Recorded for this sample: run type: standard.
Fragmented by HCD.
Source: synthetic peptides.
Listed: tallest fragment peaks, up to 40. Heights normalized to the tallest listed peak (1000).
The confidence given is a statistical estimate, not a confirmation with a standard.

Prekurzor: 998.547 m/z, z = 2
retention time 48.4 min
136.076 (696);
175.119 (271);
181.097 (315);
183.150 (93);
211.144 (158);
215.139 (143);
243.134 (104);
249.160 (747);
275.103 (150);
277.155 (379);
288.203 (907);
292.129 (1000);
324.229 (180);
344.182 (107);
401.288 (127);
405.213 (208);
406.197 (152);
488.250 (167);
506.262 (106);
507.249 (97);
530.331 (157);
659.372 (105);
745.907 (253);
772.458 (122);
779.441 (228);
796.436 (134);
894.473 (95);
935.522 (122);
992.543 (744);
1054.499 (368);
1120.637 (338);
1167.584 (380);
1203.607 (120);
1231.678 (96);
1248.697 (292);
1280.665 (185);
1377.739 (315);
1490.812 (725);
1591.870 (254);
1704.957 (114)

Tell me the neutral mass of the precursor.
1995.079 Da, from (m/z − 1.00728) × 2.

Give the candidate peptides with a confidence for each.
YQLTLEQKGYLEELLR
ID confidence: secure, 99%
Alternative assignments: none found

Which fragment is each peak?
136.076: imm. Y
175.119: y1
215.139: int. LT
243.134: int. LE
249.160: int. YL-CO
275.103: b2-NH3
277.155: int. YL
288.203: y2
292.129: b2
344.182: int. TLE
401.288: y3
405.213: b3
406.197: int. YLE
488.250: b4-H2O
506.262: b4
530.331: y4
659.372: y5
772.458: y6
796.436: y13++
935.522: y7
992.543: y8
1120.637: y9
1231.678: y10-NH3
1248.697: y10
1377.739: y11
1490.812: y12
1591.870: y13
1704.957: y14

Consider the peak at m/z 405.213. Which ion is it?
Peak at m/z 405.213, assigned b3: the first 3 residues (YQL), charge 1+.

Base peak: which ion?
m/z 292.129 = b2; the first 2 residues (YQ), charge 1+.

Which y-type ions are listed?
y1, y2, y3, y4, y5, y6, y7, y8, y9, y10, y11, y12, y13 and y14.